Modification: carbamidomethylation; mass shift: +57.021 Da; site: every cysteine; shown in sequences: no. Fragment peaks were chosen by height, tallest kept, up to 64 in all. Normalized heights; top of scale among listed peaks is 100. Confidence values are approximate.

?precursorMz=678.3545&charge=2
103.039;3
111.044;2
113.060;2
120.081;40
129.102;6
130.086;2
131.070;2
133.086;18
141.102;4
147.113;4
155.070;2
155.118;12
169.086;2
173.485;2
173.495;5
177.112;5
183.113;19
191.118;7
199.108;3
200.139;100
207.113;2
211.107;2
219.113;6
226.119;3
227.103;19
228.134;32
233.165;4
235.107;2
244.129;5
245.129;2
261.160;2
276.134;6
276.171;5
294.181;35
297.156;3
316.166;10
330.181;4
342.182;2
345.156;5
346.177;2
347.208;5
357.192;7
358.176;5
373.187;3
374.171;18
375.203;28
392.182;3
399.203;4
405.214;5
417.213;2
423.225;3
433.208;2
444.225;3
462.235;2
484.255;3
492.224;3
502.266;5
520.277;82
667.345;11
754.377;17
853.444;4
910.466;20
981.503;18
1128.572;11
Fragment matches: 147.11: y(1)+ +K, 294.18: y(2)+ +F, 423.23: y(3)+ +E, 520.28: y(4)+ +P, 667.35: y(5)+ +F, 754.38: y(6)+ +S, 853.44: y(7)+ +V, 910.47: y(8)+ +G, 981.50: y(9)+ +A, 1128.57: y(10)+ +F, 228.13: b(2)+ +NL, 375.20: b(3)+ +F, 129.10: y(1)-H2O+, 130.09: y(1)-NH3+, 276.17: y(2)-H2O+, 405.21: y(3)-H2O+, 502.27: y(4)-H2O+, 211.11: b(2)-NH3+, 357.19: b(3)-H2O+, 358.18: b(3)-NH3+, 200.14: a(2)+, 347.21: a(3)+, 191.12: FA-CO internal, 199.11: PE-CO internal, 207.11: SF-CO internal, 219.11: FA internal, 226.12: GVS-H2O internal, 227.10: PE internal, 233.17: LF-CO internal, 235.11: SF internal, 244.13: GVS internal, 245.13: FP internal, 261.16: LF internal, 276.13: FAG internal, 374.17: FPE internal, 120.08: F immonium
Suggested sequence: NLFAGVSFPEFK
Posterior probability: 99%
Competing matches: -
Modifications: none; Chemical formula: C66H94N14O17; Precursor error: +1.7 ppm; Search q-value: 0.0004; Observed mass: 1354.694 Da; Residues whose order the peaks leave open: N1-L2

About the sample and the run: Enzyme: trypsin. Acquisition: HCD on Orbitrap Fusion.